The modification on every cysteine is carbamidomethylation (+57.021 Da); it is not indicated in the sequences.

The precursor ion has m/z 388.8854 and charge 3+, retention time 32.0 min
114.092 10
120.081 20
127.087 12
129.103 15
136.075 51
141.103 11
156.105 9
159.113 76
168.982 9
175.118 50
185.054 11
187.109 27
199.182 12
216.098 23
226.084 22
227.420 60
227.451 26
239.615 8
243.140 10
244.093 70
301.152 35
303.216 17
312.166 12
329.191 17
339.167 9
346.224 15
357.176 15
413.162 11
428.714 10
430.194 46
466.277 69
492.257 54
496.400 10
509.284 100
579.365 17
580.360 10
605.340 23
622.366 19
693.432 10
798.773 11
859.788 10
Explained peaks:
175.12	y1 +R
346.22	y2 +K(carb)
509.28	y3 +Y
622.37	y4 +I
187.11	b2 +SV
301.15	b3 +N
430.19	b4 +E
329.19	y2-17
492.26	y3-17
605.34	y4-17
413.16	b4-17
159.11	a2
216.10	NE-28 internal
226.08	NE-18 internal
244.09	NE internal
339.17	NEL-18 internal
357.18	NEL internal
136.08	imm(Y)
Shortlist:
1. SVNELIYK(carb)R | 0.90
Modified residues: carbamylation on K8; Elemental formula: C51H85N15O16; Error: +3.9 ppm; Protein match: Large ribosomal subunit protein uL30 (RPL7, P18124); Position in protein: 149-157; Species: Homo sapiens; Neutral mass: 1163.634 Da

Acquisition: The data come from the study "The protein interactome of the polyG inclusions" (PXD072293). The biological material was derived from Homo sapiens. The digestion used trypsin. The spectra come from timsTOF Pro, and fragmentation was by HCD.